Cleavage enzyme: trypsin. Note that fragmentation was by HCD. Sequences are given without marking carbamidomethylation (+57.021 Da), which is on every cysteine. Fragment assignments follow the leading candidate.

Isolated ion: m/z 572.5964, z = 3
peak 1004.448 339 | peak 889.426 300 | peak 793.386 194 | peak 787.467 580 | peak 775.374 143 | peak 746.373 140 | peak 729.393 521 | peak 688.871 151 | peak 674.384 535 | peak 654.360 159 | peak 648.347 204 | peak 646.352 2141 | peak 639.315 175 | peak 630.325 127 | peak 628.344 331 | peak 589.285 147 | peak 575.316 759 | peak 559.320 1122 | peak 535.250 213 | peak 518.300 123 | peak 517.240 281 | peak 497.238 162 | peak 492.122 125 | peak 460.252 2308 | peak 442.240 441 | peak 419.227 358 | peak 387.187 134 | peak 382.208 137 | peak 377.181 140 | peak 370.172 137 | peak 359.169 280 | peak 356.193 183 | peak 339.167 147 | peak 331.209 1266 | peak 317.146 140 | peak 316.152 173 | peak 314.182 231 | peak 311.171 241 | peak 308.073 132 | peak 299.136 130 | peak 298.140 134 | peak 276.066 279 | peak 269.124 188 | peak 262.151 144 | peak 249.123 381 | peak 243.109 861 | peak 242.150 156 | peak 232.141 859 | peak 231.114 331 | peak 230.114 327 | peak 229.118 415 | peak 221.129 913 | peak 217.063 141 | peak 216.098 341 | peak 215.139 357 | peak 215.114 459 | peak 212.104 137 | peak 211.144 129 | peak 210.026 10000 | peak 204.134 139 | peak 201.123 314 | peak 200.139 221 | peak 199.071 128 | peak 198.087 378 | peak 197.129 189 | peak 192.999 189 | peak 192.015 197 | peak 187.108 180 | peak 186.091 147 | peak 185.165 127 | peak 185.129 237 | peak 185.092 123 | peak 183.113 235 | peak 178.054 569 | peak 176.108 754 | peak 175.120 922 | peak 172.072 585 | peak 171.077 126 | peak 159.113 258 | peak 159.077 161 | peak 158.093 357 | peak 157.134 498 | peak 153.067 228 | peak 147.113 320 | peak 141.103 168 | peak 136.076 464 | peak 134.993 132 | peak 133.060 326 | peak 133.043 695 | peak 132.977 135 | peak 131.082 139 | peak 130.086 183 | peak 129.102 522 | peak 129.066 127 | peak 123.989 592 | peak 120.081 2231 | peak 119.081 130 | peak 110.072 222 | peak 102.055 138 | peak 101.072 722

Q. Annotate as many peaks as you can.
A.
m/z 101.072: immonium Q
m/z 102.055: immonium E
m/z 120.081: immonium F
m/z 133.043: immonium C(cam)
m/z 158.093: y_1-NH3+
m/z 175.120: y_1+
m/z 215.114: y_2-NH3+
m/z 221.129: a_2+
m/z 231.114: b_2-H2O+
m/z 232.141: y_2+
m/z 249.123: b_2+
m/z 298.140: internal SVE-H2O
m/z 299.136: internal TQS-H2O
m/z 314.182: y_3-NH3+
m/z 316.152: internal SVE
m/z 317.146: internal TQS
m/z 331.209: y_3+
m/z 359.169: b_3-H2O+
m/z 377.181: b_3+
m/z 387.187: internal SALD
m/z 442.240: y_4-H2O+
m/z 460.252: y_4+
m/z 517.240: b_5-H2O+
m/z 535.250: b_5+
m/z 559.320: y_5+
m/z 628.344: y_6-H2O+
m/z 630.325: b_6-H2O+
m/z 646.352: y_6+
m/z 729.393: y_7-CH4SO+
m/z 775.374: y_7-H2O+
m/z 793.386: y_7+
m/z 889.426: y_8-CH4SO+
m/z 1004.448: y_9-CH4SO+

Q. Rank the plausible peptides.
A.
- FTQSALDCM(+15.99)SVEVGR | 99%